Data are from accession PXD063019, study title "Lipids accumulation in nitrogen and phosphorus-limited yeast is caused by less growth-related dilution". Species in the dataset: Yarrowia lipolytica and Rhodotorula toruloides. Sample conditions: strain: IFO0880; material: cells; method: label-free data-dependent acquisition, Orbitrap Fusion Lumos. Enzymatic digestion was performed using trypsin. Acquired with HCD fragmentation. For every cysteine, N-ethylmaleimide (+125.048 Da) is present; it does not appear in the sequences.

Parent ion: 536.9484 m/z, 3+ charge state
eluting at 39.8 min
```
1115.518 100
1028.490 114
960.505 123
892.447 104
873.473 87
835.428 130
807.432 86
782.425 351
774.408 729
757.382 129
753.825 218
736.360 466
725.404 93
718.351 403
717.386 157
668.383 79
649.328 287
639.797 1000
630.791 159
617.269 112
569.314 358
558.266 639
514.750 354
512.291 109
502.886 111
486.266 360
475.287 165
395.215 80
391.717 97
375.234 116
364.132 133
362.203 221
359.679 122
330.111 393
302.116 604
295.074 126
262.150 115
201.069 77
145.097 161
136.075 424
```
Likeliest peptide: RDTIYSVGNQIGTGK
Reliability: near certain
Molecular formula: C68H113N21O24; Monoisotopic mass: 1607.8267 Da; Error: -2.1 ppm; Neutral mass: 1607.823 Da
Assignments: 774.41 is y8, 736.36 is b6, 136.08 is Imm-Y, 718.35 is b6-H2O, 486.27 is b4, 649.33 is b5, 362.20 is y4, 475.29 is y5, 717.39 is y7, 835.43 is b7, 757.38 is y8-NH3, 960.51 is y10, 359.68 is b6-H2O^2+, 892.45 is b8, 873.47 is y9, 807.43 is a7